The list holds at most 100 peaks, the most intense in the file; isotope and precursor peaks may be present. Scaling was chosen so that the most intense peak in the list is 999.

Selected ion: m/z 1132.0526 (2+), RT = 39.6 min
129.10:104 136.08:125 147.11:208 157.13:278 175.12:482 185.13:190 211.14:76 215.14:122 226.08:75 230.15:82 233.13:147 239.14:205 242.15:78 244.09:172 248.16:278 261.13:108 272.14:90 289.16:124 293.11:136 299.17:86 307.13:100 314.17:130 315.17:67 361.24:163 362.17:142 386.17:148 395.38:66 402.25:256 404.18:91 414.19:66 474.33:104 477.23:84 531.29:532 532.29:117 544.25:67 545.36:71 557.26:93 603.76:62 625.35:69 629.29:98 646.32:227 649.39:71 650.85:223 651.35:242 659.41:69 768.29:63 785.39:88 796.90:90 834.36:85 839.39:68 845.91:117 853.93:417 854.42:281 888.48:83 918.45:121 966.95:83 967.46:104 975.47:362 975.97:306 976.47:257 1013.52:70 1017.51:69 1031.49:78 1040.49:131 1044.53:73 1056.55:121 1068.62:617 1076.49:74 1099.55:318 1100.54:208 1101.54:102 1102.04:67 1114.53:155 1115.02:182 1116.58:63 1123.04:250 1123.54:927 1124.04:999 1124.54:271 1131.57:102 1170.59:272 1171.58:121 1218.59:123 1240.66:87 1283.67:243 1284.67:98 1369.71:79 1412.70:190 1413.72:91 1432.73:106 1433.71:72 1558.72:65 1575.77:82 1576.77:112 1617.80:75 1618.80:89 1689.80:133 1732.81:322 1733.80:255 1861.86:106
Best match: AIENENYELASNLRDELNR [0.99]
Mass error: +1.3 ppm | Share of listed intensity explained: 66% | Cleavages seen: 14 of 18 | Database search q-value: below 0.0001 | Residues whose order the peaks leave open: A1-I2, S11-R14
Fragment matches: 1124.04 precursor-NH3^2 iso1 | 1123.54 precursor-NH3^2 | 531.29 y4 | 175.12 y1 | 853.93 y14^2 | 975.47 y16^2 | 1732.81 b15 | 1099.55 y9-NH3 | 975.97 y16^2 iso1 | 854.42 y14^2 iso1 | 157.13 a2 | 1170.59 y10-NH3 | 1124.54 precursor-NH3^2 iso2 | 976.47 y16^2 iso2 | 402.25 y3 | 1733.80 b15 iso1 | 1123.04 precursor-H2O^2 | 1283.67 y11-NH3 | 651.35 y11^2 iso1 | 646.32 y5 | 650.85 y11^2 | 185.13 b2 | 1412.70 y12-NH3 | 244.09 int. EN | 293.11 int. YE | 1689.80 y14-NH3 | 314.17 b3 | 136.08 Y immonium | 289.16 y2 | 918.45 y15^2 | 1171.58 y10-NH3 iso1 | 532.29 y4 iso1 | 1576.77 y13-NH3 iso1 | 1861.86 b16 | 967.46 y16-NH3^2 iso1 | 1284.67 y11-NH3 iso1 | 629.29 y5-NH3 | 557.26 b5 | 1413.72 y12-NH3 iso1 | 272.14 y2-NH3 | 796.90 y13^2 | 1618.80 b14 iso1 | 785.39 y6-NH3 | 834.36 b7 | 477.23 int. YELA | 966.95 y16-NH3^2 | 1575.77 y13-NH3 | 1617.80 b14 | 226.08 int. EN-H2O | 1076.49 b9 | 315.17 int. SNL | 1116.58 y9

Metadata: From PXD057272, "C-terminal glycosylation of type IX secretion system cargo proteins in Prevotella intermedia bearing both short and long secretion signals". The specimen is from Prevotella intermedia ATCC 25611 = DSM 20706. Recorded for this sample: strain: ATCC 25611; medium: brain-heart infusion and tryptic soy broth with hemin, vitamin K and cysteine; time: 24 h growth. Protease used: trypsin. For these measurements the instrument was Orbitrap Fusion Lumos.